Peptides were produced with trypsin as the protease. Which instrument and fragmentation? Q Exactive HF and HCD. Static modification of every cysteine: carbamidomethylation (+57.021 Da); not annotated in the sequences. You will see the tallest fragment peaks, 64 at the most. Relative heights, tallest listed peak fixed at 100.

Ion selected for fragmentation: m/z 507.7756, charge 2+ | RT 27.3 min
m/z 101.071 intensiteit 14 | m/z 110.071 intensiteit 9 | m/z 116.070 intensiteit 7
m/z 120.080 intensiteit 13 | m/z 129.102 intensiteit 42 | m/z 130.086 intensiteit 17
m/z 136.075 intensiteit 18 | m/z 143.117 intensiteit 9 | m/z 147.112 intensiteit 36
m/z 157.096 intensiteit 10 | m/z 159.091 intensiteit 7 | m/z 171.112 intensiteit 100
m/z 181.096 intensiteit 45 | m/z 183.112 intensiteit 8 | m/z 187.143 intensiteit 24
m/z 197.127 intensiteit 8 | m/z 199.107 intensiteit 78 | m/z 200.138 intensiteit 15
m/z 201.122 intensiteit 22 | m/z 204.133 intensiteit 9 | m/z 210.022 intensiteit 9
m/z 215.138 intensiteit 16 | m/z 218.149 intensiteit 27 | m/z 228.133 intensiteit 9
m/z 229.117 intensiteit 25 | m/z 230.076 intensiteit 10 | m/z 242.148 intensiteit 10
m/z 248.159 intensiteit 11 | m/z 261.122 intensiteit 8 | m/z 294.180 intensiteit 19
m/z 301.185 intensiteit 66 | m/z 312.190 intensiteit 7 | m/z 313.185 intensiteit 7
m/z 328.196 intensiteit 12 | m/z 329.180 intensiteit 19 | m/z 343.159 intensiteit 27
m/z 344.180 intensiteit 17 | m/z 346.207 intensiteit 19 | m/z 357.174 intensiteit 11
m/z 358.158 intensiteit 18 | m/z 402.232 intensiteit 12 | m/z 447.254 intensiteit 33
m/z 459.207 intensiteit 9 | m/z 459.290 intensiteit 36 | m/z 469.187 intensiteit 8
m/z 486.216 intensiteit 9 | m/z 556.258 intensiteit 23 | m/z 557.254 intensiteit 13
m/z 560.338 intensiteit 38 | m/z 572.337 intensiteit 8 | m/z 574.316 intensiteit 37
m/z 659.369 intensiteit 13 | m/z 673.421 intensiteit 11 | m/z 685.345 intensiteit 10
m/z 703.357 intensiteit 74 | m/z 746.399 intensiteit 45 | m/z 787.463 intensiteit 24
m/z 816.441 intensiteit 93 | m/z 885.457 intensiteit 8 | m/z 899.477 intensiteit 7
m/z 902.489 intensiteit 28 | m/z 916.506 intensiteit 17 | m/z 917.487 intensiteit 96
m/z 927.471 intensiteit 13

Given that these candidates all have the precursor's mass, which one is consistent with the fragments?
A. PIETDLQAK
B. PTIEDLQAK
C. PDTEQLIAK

B

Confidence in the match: near certain, 99%
What each peak is:
- 147.11: y1
- 218.15: y2
- 346.21: y3
- 459.29: y4
- 574.32: y5
- 703.36: y6
- 816.44: y7
- 917.49: y8
- 199.11: b2
- 312.19: b3
- 556.26: b5
- 129.10: y1-H2O
- 130.09: y1-NH3
- 200.14: y2-H2O
- 201.12: y2-NH3
- 328.20: y3-H2O
- 329.18: y3-NH3
- 685.35: y6-H2O
- 899.48: y8-H2O
- 181.10: b2-H2O
- 294.18: b3-H2O
- 171.11: a2
- 187.14: internal TI-CO
- 197.13: internal TI-H2O
- 215.14: internal TI
- 229.12: internal DL
- 242.15: internal LQ
- 313.19: internal LQA
- 344.18: internal TIE
- 357.17: internal DLQ
- 358.16: internal IED
- 459.21: internal TIED
- 486.22: internal EDLQ
- 101.07: imm. Q